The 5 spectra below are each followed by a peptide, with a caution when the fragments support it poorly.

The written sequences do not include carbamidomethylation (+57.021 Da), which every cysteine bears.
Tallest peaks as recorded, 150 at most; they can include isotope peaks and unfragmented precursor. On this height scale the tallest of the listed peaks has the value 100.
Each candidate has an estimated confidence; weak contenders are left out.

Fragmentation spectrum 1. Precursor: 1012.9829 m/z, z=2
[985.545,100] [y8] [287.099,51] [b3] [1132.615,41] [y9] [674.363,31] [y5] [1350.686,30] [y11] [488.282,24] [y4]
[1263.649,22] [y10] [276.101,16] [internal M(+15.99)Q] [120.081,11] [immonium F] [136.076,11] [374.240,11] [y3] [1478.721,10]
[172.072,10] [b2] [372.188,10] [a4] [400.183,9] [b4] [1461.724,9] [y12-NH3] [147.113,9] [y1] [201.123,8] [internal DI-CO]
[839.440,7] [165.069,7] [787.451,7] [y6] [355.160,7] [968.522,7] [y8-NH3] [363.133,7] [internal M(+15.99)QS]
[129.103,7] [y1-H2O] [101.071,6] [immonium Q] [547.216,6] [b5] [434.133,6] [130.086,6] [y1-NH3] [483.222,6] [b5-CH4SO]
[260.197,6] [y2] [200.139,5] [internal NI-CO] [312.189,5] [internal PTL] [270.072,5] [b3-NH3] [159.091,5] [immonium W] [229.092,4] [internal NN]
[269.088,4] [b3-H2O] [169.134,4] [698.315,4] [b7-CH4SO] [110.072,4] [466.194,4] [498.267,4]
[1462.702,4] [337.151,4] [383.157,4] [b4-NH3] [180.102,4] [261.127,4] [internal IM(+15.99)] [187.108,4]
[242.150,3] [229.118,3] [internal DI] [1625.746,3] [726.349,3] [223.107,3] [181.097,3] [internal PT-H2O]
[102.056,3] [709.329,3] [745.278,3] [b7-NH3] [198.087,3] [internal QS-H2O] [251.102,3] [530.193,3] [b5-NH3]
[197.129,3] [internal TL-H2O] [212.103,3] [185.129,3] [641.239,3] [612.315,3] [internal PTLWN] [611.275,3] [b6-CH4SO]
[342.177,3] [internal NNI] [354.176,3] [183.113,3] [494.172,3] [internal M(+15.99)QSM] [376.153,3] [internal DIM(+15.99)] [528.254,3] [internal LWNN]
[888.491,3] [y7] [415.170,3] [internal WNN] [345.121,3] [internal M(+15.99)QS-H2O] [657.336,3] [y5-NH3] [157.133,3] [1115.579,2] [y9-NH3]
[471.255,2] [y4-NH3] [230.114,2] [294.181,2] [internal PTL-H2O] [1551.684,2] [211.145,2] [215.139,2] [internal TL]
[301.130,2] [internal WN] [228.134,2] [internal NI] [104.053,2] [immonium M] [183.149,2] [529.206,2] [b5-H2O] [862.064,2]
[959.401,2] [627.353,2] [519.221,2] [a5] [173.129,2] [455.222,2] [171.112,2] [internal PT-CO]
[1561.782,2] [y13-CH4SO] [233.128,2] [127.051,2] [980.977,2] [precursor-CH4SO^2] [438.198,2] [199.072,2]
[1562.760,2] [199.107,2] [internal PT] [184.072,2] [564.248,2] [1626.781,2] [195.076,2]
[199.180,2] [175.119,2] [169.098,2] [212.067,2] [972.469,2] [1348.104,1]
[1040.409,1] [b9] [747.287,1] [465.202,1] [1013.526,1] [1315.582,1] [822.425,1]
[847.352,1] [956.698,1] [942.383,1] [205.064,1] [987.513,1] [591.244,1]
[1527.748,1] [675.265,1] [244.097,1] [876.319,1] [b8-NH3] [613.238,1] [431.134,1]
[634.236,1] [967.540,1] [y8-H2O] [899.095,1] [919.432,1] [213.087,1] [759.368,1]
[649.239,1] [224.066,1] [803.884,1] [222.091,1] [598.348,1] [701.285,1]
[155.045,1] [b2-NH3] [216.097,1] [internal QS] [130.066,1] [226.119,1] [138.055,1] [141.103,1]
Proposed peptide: GNDIM(+15.99)QSMFPTLWNNIK, confident
Modified residues: oxidation on M5 | Precursor error: +0.8 ppm | Intensity explained: 74% | Backbone bonds with an ion: 15 of 16 | Protein: Apolipoprotein Bb, tandem duplicate 1 isoform X1 (apobb.1, A0A8M2B7H0) | Protein positions: 696-712

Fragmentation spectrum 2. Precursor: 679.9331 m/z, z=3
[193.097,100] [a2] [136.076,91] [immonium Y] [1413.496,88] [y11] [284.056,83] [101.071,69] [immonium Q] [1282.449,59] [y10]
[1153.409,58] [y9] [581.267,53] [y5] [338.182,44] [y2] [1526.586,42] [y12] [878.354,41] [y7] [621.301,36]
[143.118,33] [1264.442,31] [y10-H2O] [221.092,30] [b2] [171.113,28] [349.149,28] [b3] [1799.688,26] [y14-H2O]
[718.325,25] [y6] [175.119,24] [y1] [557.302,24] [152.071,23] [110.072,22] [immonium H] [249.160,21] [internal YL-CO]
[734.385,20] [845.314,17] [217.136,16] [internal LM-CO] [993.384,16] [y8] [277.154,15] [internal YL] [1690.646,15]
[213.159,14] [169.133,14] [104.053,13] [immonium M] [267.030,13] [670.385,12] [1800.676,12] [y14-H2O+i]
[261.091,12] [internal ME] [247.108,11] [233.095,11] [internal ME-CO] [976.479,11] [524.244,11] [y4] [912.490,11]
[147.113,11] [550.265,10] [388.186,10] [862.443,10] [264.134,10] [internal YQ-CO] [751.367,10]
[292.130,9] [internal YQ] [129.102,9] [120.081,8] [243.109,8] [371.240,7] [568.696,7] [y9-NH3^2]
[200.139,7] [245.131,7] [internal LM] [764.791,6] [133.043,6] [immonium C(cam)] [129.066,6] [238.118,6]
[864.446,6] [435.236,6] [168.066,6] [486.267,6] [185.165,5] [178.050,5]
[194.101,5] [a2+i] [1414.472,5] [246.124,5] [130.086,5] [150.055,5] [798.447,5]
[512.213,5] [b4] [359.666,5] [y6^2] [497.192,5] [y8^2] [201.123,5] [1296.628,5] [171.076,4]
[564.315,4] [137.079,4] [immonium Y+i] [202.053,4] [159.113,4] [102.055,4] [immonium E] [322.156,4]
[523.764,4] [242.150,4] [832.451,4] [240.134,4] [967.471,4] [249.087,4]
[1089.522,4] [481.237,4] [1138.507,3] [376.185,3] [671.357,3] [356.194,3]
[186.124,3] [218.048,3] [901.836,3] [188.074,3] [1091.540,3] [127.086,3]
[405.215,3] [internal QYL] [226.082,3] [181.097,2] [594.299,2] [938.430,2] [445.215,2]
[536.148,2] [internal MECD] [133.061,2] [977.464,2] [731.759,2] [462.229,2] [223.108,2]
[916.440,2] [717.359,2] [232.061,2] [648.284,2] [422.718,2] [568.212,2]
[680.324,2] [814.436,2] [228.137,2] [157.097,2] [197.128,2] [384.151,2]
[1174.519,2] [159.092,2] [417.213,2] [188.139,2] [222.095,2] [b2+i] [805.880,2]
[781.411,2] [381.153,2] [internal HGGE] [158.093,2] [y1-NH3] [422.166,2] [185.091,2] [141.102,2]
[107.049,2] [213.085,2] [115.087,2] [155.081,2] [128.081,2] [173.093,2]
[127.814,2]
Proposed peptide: GYQYLMECDCHGGEYR, confident
Modified residues: only the fixed ones | Precursor error: -2.0 ppm | Intensity explained: 60% | Backbone bonds with an ion: 13 of 15 | Protein: Crystallin, beta A1b (cryba1b, Q6DGY4) | Protein positions: 161-176

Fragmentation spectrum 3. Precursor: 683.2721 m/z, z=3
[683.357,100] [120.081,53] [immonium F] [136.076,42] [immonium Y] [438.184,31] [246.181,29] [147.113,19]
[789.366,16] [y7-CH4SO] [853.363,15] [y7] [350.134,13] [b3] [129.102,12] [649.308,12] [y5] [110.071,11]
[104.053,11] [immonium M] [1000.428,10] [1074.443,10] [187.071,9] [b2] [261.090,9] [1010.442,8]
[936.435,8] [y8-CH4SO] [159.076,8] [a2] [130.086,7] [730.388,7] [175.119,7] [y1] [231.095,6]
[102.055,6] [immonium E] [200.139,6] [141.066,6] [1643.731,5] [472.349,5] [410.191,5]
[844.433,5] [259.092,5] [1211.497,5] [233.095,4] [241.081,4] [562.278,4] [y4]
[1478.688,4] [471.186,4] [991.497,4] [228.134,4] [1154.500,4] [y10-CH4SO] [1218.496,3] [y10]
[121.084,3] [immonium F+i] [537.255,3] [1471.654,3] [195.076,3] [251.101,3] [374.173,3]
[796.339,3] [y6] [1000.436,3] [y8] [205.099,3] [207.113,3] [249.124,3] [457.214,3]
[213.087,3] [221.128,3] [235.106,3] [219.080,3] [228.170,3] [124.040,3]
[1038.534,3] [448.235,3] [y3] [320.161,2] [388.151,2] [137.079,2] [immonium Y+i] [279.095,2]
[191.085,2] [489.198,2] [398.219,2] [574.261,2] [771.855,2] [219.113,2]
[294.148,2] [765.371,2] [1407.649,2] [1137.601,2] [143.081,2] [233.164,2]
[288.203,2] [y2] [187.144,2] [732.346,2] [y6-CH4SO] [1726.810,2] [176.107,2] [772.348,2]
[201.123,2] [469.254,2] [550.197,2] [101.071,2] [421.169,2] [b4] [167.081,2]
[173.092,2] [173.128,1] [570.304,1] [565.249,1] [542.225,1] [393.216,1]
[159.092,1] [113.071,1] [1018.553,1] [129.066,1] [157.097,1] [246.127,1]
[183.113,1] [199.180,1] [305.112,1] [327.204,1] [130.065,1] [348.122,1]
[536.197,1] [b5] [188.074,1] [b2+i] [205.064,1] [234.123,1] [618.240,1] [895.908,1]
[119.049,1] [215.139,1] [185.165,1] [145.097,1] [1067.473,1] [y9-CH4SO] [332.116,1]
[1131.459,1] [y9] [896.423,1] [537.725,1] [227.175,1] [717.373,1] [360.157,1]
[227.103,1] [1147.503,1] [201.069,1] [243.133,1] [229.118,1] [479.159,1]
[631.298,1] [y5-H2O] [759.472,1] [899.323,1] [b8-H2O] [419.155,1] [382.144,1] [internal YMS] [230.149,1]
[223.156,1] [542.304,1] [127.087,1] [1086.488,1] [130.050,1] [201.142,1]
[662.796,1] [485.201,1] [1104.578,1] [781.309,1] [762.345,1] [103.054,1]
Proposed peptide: GEYADYMSMFGM(+15.99)SNCIR, confident
Modified residues: oxidation on M12 | Precursor error: +0.0 ppm | Intensity explained: 33% | Backbone bonds with an ion: 14 of 16

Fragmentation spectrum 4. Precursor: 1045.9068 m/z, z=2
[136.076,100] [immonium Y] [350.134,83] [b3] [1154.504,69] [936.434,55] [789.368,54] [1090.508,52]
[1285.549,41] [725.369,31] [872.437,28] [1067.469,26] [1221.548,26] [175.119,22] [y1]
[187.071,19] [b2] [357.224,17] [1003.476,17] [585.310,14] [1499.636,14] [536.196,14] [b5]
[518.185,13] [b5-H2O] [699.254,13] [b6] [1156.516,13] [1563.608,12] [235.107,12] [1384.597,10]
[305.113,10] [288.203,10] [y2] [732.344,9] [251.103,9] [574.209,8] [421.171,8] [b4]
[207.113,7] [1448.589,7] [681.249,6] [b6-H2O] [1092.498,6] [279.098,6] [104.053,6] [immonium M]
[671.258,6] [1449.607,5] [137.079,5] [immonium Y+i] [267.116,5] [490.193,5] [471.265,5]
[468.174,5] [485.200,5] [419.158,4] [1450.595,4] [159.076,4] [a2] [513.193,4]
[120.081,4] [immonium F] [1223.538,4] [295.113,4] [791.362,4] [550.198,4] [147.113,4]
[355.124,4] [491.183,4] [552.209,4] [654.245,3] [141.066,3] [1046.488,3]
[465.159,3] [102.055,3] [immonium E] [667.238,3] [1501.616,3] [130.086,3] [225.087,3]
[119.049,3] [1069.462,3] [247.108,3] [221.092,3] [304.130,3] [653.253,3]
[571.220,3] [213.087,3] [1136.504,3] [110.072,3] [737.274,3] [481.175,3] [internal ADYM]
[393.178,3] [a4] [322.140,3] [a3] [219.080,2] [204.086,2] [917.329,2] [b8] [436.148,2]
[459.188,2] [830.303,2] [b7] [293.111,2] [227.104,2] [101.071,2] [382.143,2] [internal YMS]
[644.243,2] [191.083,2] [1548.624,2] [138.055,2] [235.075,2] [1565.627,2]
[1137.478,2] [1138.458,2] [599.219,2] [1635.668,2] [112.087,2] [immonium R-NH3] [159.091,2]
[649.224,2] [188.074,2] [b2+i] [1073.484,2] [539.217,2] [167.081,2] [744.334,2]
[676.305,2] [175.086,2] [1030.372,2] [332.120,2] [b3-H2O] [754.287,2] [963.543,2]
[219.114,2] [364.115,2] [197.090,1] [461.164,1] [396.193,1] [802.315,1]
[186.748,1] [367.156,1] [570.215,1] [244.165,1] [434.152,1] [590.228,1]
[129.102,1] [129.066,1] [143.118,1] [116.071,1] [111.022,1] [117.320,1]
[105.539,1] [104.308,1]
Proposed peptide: GEYADYMSM(+15.99)FGM(+15.99)NNCIR, fairly confident
Modified residues: oxidation on M9 and oxidation on M12 | Precursor error: -0.6 ppm | Intensity explained: 30% | Backbone bonds with an ion: 9 of 16

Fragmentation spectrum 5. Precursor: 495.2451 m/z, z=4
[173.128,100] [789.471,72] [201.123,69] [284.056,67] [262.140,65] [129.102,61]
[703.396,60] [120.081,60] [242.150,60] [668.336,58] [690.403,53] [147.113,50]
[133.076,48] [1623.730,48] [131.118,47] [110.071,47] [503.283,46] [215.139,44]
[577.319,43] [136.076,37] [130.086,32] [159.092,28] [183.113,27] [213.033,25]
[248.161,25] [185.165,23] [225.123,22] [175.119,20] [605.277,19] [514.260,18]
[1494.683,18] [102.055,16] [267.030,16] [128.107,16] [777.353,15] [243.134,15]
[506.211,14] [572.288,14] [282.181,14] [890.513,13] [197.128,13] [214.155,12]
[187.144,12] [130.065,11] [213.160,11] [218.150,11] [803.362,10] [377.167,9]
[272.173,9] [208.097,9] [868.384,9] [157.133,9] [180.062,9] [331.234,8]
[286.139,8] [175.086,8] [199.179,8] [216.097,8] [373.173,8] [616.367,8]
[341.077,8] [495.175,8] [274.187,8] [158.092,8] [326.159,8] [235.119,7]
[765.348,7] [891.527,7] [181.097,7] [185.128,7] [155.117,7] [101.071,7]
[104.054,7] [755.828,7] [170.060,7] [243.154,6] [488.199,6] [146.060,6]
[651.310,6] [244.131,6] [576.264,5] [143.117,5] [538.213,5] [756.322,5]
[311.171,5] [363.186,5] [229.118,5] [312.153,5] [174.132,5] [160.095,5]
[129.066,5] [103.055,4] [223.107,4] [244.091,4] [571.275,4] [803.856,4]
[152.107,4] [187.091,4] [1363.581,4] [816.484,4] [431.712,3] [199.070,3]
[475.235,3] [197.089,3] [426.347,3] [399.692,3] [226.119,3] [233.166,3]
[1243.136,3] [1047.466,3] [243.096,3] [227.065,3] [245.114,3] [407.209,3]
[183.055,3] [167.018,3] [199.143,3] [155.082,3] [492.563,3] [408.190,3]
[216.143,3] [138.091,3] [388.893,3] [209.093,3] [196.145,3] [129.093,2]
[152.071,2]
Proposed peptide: not identified

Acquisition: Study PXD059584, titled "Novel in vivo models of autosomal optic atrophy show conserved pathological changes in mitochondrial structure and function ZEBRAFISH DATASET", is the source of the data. The analysed material came from Danio rerio. The study tests how loss of Opa1, the gene behind autosomal optic atrophy, affects mitochondrial proteins in vivo, using zebrafish opa1 crispant larvae. Heads of opa1 crispant and buffer-injected control larvae at about 123 hours post fertilisation were compared by label-free proteomics. Recorded for this sample: material: larval heads. Protease: trypsin. The experiment used Q Exactive as its mass spectrometer. Multiply charged fragments may be listed at their singly charged m/z, since the data were charge-deconvoluted.